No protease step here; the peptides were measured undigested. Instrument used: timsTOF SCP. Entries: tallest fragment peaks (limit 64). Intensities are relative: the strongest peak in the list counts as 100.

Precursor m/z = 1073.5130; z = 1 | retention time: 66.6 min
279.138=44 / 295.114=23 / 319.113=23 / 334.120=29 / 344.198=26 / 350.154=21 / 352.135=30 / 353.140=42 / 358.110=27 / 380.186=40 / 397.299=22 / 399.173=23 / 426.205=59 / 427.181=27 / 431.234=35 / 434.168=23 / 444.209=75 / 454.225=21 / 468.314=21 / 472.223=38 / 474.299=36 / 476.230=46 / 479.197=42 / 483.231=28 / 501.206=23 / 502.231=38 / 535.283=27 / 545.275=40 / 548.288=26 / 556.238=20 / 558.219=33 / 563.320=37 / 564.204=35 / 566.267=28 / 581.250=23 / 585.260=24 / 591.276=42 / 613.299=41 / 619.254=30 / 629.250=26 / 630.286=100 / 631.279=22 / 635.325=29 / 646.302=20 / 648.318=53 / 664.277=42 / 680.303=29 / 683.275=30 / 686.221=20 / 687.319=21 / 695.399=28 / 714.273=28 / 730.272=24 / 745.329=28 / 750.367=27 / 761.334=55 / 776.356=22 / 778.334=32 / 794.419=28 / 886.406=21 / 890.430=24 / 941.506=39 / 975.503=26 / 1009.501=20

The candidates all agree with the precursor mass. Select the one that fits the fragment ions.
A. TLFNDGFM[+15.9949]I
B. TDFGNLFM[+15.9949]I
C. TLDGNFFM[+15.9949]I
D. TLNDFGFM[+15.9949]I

Choice D, TLNDFGFM[+15.9949]I. Match counts for b and y ions: 5 for A, 3 for B, 4 for C and 8 for D.

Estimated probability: 99%
Ion assignments: y2+ (279.138), y3+ (426.205), y4+ (483.231), y5+ (630.286), y6+ (745.329), b4+ (444.209), b5+ (591.276), b6+ (648.318), b4-NH3+ (427.181), b6-NH3+ (631.279), b7-NH3+ (778.334), precursor-CH4SO+ (1009.501), internal GFM[+15.9949] (352.135), internal NDFG (434.168)